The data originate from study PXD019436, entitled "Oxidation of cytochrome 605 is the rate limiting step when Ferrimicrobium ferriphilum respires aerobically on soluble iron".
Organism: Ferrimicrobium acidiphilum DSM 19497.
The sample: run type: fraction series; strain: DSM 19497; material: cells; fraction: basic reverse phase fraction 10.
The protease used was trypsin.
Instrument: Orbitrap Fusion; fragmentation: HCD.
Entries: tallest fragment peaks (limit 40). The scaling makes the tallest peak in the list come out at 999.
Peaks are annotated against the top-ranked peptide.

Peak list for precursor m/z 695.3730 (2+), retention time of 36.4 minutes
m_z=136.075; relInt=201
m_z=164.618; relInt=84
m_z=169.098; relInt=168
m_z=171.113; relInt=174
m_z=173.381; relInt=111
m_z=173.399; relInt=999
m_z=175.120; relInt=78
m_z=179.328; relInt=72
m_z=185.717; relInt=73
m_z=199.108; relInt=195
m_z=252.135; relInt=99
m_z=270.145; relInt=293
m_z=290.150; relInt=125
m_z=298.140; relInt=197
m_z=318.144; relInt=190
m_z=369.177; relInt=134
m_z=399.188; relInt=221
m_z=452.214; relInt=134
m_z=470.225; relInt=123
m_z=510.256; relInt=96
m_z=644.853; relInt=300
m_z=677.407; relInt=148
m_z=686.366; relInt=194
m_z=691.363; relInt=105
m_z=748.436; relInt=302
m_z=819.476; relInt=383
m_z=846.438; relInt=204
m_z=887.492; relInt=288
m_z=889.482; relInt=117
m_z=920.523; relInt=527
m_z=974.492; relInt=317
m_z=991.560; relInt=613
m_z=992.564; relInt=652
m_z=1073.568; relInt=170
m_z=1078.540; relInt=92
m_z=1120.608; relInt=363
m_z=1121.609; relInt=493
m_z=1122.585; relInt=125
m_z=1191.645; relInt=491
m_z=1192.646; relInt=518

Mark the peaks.
169.098 → internal-PA
171.113 → a(2)
175.120 → y(1)
199.108 → b(2)
252.135 → b(3)-H2O
270.145 → b(3)
290.150 → internal-AAF
298.140 → internal-PAE
369.177 → internal-PAEA
399.188 → b(4)
452.214 → b(5)-H2O
470.225 → b(5)
644.853 → y(12)²⁺
677.407 → y(5)
686.366 → p-H2O²⁺
748.436 → y(6)
819.476 → y(7)
920.523 → y(8)
991.560 → y(9)
992.564 → y(9) isotope
1120.608 → y(10)
1121.609 → y(10) isotope
1191.645 → y(11)
1192.646 → y(11) isotope

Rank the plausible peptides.
TPAEATAAFELLR
How sure: 0.99

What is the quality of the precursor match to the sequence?
m/z calculated: 695.3723. Resulting error: +1.1 ppm.